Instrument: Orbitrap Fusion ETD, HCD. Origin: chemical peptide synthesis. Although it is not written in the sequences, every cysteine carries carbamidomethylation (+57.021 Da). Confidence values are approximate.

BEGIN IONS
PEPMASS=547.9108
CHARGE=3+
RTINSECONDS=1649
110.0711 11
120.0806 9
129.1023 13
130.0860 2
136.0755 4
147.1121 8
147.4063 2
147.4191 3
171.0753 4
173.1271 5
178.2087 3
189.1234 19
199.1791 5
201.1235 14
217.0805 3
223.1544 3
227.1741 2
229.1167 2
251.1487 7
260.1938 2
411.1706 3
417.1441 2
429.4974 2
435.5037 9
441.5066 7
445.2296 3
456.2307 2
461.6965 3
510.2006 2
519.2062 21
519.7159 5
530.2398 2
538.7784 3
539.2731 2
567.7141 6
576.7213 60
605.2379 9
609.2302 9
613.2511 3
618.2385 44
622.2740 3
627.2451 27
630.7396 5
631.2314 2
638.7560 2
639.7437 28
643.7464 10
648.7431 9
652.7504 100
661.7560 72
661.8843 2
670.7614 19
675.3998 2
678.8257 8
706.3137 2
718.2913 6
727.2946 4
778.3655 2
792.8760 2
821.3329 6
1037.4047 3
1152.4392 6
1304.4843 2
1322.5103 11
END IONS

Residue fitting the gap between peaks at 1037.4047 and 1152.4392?
Gap: 115.0345 | Match: aspartate (D) | Residue mass: 115.0269

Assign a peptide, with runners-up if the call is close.
HLGHCTDTDDTSLLG
Conf.: near certain, 99%
Close rivals: none

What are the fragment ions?
110.0711  Imm-H
173.1271  int. SL-CO
189.1234  y2
199.1791  int. LL-CO
201.1235  int. SL
217.0805  int. TD
223.1544  a2
227.1741  int. LL
251.1487  b2
411.1706  b7²⁺
445.2296  b4
461.6965  b8²⁺
510.2006  b9-H2O²⁺
519.2062  b9²⁺
519.7159  b9²⁺ 13C
567.7141  b10-H2O²⁺
576.7213  b10²⁺
618.2385  b11-H2O²⁺
627.2451  b11²⁺
661.7560  b12-H2O²⁺
670.7614  b12²⁺
706.3137  b6
718.2913  b13-H2O²⁺
727.2946  b13²⁺
821.3329  b7
1037.4047  b9
1152.4392  b10
1322.5103  b12-H2O

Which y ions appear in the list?
y2.